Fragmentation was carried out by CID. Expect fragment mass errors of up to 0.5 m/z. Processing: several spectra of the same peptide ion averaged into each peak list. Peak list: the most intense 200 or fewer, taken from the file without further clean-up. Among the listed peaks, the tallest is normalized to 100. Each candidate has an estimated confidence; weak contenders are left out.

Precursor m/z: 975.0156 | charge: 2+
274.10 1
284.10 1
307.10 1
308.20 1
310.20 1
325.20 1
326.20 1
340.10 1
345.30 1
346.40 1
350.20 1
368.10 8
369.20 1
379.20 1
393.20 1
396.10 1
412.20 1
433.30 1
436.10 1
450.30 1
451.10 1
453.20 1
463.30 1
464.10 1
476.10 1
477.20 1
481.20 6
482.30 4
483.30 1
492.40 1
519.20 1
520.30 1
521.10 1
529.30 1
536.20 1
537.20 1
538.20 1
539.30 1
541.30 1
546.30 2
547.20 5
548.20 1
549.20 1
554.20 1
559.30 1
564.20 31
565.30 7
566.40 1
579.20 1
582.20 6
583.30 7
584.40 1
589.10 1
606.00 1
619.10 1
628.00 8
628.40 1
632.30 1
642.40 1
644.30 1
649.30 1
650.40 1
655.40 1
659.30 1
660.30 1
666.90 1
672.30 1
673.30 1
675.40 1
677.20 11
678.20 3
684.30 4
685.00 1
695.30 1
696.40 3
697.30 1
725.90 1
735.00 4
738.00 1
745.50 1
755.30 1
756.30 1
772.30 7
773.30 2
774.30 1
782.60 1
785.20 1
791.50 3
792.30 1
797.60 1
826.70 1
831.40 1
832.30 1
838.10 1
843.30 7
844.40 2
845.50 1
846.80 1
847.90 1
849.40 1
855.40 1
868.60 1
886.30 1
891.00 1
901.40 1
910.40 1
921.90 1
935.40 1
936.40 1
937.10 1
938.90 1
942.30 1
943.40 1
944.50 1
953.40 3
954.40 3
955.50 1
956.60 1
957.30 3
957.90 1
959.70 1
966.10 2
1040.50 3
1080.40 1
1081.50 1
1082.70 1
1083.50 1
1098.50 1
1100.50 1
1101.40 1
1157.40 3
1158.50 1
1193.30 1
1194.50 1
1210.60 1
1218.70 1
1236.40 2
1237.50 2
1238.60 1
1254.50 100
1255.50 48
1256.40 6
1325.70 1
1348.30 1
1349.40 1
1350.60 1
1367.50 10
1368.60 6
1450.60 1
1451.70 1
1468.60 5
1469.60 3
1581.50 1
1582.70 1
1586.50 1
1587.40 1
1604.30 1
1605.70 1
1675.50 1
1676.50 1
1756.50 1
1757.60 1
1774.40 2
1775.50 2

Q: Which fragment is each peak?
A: 583.30 y5; 696.40 y6; 843.30 y7; 1157.40 y10; 1254.50 y11; 628.00 y11 2+; 1367.50 y12; 684.30 y12 2+; 1468.60 y13; 735.00 y13 2+; 791.50 y14 2+; 368.10 b4; 481.20 b5; 582.20 b6; 953.40 y8-H2O; 1237.50 y11-NH3; 564.20 b6-H2O; 677.20 b7-H2O; 369.20 b4 13C; 584.40 y5 13C; 697.30 y6 13C; 844.40 y7 13C; 1158.50 y10 13C; 1238.60 y11-NH3 13C; 1255.50 y11 13C; 1368.60 y12 13C; 1469.60 y13 13C

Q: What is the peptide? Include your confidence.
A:
#1 Q(pyro)GAQLTLPGEQFLTHAVR - 99%